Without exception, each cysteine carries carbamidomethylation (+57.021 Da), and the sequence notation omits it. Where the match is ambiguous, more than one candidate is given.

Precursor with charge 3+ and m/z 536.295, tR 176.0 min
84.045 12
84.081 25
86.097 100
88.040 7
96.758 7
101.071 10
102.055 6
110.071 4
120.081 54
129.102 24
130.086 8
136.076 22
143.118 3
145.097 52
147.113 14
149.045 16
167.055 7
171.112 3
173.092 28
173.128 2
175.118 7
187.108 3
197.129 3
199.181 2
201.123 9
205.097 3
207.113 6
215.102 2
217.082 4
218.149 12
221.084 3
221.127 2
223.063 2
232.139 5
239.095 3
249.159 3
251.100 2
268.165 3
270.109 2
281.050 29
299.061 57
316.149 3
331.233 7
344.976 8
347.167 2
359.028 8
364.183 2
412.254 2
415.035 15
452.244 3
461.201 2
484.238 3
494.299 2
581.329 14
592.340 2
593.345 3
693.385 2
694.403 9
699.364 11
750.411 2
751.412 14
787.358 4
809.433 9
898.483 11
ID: KSPVATDVDLSYIAK
Probability: 0.99
Elemental formula: C72H119N17O24; Theoretical neutral mass: 1605.8614 Da; Explained intensity: 41%; Bond coverage: 9 of 14; Observed mass: 1605.863 Da; Stretches of unproven order: K1-V4, A5-D7
Matched peaks: 147.113 = y1; 218.149 = y2; 331.233 = y3; 494.299 = y4; 581.329 = y5; 694.403 = y6; 809.433 = y7; 412.254 = b4; 699.364 = b7; 129.102 = y1-18; 130.086 = y1-17; 201.123 = y2-17; 268.165 = internal PVA; 316.149 = internal TDV; 364.183 = internal LSY; 484.238 = internal PVATD; 84.081 = Imm-K-17; 86.097 = Imm-L/I; 88.040 = Imm-D; 136.076 = Imm-Y

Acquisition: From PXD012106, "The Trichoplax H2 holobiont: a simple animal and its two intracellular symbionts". Organism(s): Trichoplax sp. H2. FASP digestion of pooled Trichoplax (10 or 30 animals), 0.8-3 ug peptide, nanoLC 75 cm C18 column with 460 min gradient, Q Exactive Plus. Recorded for this sample: material: whole animals. The proteins were cleaved with trypsin. Ions fragmented via HCD.